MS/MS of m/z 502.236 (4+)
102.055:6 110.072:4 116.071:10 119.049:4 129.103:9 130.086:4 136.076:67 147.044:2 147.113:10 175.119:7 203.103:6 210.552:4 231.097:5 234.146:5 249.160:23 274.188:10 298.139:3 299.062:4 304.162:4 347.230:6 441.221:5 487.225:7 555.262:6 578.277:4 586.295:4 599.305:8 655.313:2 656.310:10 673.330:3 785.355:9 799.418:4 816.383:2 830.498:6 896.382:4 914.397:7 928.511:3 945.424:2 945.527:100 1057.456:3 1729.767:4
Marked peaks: 136.076 = imm Y | 249.160 = a2 | 656.310 = y5 | 785.355 = y6 | 175.119 = y1 | 914.397 = y7 | 487.225 = int. SRDQ | 555.262 = y4 | 102.055 = imm E | 441.221 = y3 | 1729.767 = y14 | 896.382 = y7-H2O | 110.072 = imm H | 304.162 = y2 | 1057.456 = y8
Peptide call: YISRDQVSE(me)EETNHER
ID confidence: medium
Alternatives: YISR(me)DQVSEEETNHER, very low
The doubt is over which residue is modified.
Protein's organism: Bacillus subtilis

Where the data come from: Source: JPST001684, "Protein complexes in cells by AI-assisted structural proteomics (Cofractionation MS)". Taxonomy: Bacillus subtilis subsp. subtilis str. 168. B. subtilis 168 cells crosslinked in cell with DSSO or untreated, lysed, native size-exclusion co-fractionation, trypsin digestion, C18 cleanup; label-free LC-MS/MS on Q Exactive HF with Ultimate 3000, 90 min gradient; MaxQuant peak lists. Recorded for this sample: strain: 168. Digestion of the proteins employed trypsin.